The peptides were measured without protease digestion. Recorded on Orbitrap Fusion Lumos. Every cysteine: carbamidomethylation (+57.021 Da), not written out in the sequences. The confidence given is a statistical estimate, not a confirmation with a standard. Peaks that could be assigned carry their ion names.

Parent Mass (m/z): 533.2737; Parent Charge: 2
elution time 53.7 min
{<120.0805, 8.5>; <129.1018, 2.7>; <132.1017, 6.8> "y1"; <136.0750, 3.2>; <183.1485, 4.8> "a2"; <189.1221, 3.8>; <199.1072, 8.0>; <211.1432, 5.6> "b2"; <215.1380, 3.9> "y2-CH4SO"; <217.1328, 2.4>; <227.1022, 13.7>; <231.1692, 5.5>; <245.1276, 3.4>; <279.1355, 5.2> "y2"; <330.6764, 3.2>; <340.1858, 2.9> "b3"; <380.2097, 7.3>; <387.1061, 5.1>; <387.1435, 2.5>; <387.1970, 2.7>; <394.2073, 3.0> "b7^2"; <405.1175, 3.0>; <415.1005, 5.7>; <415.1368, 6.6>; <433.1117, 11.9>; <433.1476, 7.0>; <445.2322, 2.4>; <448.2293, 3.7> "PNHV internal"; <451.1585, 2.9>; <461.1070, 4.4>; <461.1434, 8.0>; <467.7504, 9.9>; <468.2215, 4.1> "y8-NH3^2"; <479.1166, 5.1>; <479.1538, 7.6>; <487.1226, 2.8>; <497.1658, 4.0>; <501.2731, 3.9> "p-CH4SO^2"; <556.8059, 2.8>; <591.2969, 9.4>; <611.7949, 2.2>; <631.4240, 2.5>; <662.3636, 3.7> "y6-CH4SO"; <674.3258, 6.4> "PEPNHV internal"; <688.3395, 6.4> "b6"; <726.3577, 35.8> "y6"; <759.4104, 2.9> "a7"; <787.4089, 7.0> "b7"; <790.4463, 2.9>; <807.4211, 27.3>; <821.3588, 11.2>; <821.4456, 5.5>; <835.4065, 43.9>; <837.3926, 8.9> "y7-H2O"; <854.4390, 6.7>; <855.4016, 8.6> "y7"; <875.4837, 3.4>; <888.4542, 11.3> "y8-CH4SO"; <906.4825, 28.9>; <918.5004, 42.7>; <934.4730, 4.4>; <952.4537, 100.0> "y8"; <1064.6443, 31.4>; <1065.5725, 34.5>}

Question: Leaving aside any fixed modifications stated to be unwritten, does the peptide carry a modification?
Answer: Yes (oxidation on M8).

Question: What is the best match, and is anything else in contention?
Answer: LPEPNHVM[Oxidation]L
Chance of being right: 99%
Probable second peptide in the scan: FPNKQGYVL (2+, m/z 533.29): 231.1692 y2 | 245.1276 b2 | 821.4456 y7 | 835.4065 b7 | 918.5004 y8 | 934.4730 b8